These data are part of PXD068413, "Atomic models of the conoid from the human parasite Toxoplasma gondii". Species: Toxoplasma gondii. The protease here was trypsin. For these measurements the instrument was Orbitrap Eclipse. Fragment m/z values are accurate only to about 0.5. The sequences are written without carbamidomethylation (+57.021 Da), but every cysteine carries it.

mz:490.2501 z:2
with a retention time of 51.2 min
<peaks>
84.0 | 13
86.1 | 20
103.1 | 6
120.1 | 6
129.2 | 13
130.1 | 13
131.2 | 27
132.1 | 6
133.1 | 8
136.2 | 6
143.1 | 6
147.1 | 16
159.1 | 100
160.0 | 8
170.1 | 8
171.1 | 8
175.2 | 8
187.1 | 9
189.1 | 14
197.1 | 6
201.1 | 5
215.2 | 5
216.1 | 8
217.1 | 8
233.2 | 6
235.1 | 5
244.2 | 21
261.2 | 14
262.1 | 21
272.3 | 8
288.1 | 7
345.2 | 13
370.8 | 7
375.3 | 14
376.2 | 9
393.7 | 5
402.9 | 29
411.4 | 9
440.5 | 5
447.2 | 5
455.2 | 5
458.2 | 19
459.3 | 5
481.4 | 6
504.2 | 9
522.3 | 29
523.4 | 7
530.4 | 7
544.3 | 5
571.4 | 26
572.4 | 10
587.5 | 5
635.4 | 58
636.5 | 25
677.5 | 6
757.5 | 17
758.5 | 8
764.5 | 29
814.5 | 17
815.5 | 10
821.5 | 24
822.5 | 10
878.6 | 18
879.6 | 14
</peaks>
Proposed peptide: TGWLM[Oxidation]IDK (firm, 99%)
Calculated monoisotopic mass: 978.4845 Da
Precursor mass error: +1.2 ppm
Explained intensity: 42%
From protein: Myosin H (TGME49_243250, A0A125YQD4)
Species: Toxoplasma gondii
Observed mass: 978.486 Da
Residues the ladder does not order: none
Interpreted peaks:
635.4 → y5
522.3 → y4
131.2 → a2
636.5 → y5+i
821.5 → y6
244.2 → y2-18
262.1 → y2
86.1 → L/I immonium
458.2 → b4
878.6 → y7
147.1 → y1
375.3 → y3
130.1 → y1-17
345.2 → b3
129.2 → y1-18
822.5 → y6+i
411.4 → y6^2
523.4 → y4+i
481.4 → prec-18^2
459.3 → b4+i